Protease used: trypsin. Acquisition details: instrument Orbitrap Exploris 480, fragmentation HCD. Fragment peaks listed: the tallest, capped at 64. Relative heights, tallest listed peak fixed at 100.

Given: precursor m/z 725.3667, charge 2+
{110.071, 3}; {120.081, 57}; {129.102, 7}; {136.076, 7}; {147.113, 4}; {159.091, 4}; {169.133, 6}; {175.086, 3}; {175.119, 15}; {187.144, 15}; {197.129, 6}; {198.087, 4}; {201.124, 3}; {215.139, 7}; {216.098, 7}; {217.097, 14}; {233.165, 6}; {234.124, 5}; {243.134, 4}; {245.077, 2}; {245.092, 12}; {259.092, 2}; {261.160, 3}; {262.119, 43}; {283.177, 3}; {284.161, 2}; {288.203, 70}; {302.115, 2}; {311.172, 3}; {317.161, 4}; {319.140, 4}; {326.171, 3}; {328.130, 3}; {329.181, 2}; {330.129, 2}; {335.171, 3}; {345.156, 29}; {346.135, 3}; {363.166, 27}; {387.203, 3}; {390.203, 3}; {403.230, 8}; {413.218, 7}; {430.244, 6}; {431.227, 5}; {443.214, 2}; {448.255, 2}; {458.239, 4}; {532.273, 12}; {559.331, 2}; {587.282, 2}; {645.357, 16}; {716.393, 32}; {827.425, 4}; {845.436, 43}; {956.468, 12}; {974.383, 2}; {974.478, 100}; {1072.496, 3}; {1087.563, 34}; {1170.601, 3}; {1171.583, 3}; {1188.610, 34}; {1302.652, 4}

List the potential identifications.
* FNTIEEAIEDIR: near certain

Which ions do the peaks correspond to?
imm F (120.081), y1 (175.119), internal TI-CO (187.144), internal TI-H2O (197.129), internal NT-H2O (198.087), internal TI (215.139), internal NT (216.098), a2 (234.124), internal IE (243.134), internal ED (245.077), b2-NH3 (245.092), internal EE (259.092), b2 (262.119), y2 (288.203), internal NTI-H2O (311.172), internal NTI (329.181), internal EEA (330.129), a3 (335.171), b3-H2O (345.156), b3 (363.166), y3 (403.230), internal IEEA (443.214), b4-H2O (458.239), y4 (532.273), b5-H2O (587.282), y5 (645.357), y6 (716.393), y7-H2O (827.425), y7 (845.436), y8-H2O (956.468), y8 (974.478), y9 (1087.563), y10-H2O (1170.601), y10-NH3 (1171.583), y10 (1188.610), y11 (1302.652)